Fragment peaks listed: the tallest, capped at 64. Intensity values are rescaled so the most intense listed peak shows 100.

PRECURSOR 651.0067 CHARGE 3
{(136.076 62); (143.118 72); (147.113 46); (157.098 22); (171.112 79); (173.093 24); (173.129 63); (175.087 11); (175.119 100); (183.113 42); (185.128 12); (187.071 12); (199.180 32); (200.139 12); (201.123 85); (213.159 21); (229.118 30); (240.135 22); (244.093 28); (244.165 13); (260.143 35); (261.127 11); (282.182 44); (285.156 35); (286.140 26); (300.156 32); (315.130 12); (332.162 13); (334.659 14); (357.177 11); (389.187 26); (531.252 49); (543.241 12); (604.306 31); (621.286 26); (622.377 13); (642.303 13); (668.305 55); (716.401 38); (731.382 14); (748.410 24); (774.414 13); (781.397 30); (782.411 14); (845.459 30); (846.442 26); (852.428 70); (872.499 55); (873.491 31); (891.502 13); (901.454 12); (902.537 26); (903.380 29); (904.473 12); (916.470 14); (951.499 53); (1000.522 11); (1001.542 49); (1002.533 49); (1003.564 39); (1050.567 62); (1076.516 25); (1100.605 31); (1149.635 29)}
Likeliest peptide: MKEAGADVVVVAIHSGPDR, probability 0.99
Mods: none | Chemical formula: C83H139N25O27S | Calculated monoisotopic mass: 1949.9993 Da | Precursor mass error: -0.5 ppm | Intensity explained: 31% | Bond coverage: 10 of 18 | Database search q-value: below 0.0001 | Source protein: 2',3'-cyclic-nucleotide 2'-phosphodiesterase (MXAN_6266, Q1CYX8) | Protein positions: 209-227 | Order not shown by the fragments: M1-K2, A4-V8, S15-D18
What each peak is:
{(136.076 62) (?); (143.118 72) (?); (147.113 46) (?); (157.098 22) (?); (171.112 79) (?); (173.093 24) (?); (173.129 63) (?); (175.087 11) (?); (175.119 100) (y_1); (183.113 42) (?); (185.128 12) (?); (187.071 12) (?); (199.180 32) (?); (200.139 12) (?); (201.123 85) (?); (213.159 21) (?); (229.118 30) (?); (240.135 22) (?); (244.093 28) (int. GAD); (244.165 13) (?); (260.143 35) (b_2); (261.127 11) (?); (282.182 44) (?); (285.156 35) (?); (286.140 26) (int. ADV); (300.156 32) (?); (315.130 12) (int. AGAD); (332.162 13) (?); (334.659 14) (y_6++); (357.177 11) (?); (389.187 26) (b_3); (531.252 49) (y_5); (543.241 12) (?); (604.306 31) (?); (621.286 26) (?); (622.377 13) (?); (642.303 13) (?); (668.305 55) (y_6); (716.401 38) (?); (731.382 14) (?); (748.410 24) (?); (774.414 13) (?); (781.397 30) (y_7); (782.411 14) (?); (845.459 30) (?); (846.442 26) (y_17++); (852.428 70) (y_8); (872.499 55) (?); (873.491 31) (?); (891.502 13) (?); (901.454 12) (b_9); (902.537 26) (?); (903.380 29) (?); (904.473 12) (?); (916.470 14) (?); (951.499 53) (y_9); (1000.522 11) (b_10); (1001.542 49) (?); (1002.533 49) (?); (1003.564 39) (?); (1050.567 62) (y_10); (1076.516 25) (?); (1100.605 31) (?); (1149.635 29) (y_11)}
Probable second peptide in the scan: VTVEGVNTNIVR, charge 2, m/z 650.86; its peaks: b_2 201.123, y_6 716.401, y_8 872.499, y_9 1001.542, y_10 1100.605

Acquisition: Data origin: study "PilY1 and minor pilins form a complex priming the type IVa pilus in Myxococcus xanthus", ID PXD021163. Sample organism: Myxococcus xanthus DK 1622. Sample details: strain: DK1622 derivative. Digestion: trypsin. Analysis was carried out on Q Exactive.